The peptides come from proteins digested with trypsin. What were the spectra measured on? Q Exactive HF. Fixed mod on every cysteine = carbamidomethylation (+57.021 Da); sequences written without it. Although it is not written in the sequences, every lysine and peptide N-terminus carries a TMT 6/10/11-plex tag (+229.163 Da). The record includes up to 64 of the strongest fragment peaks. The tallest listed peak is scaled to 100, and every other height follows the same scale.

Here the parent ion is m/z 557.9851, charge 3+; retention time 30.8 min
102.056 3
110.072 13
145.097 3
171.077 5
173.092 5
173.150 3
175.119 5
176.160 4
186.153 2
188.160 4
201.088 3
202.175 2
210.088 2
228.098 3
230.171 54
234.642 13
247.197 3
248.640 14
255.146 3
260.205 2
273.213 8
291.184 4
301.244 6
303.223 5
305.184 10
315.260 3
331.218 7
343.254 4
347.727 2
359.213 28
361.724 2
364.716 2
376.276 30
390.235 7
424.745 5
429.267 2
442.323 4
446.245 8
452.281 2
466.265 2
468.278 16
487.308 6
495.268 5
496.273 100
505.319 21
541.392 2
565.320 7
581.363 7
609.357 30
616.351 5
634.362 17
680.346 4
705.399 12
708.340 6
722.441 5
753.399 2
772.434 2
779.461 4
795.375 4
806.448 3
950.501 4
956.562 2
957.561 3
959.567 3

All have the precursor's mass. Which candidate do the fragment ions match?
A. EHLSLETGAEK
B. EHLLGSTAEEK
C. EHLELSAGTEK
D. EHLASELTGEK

Final answer: B, EHLLGSTAEEK. Looking at matched b and y ions, we get 7 for A, 15 for B, 7 for C and 7 for D.

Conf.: 0.99
Annotated peaks: 496.273 (b2), 230.171 (intact tag), 609.357 (b3), 376.276 (y1), 359.213 (b1), 505.319 (y2), 634.362 (y3), 468.278 (a2), 248.640 (b2^2), 110.072 (imm H), 705.399 (y4), 305.184 (b3^2), 390.235 (b5^2), 581.363 (a3), 331.218 (a1), 487.308 (y2-H2O), 173.092 (int(TA)), 616.351 (y3-H2O), 722.441 (b4), 424.745 (b6-H2O^2), 950.501 (y7), 779.461 (b5), 145.097 (int(TA-CO)), 806.448 (y5), 102.056 (imm E), 201.088 (int(AE)), 361.724 (b4^2)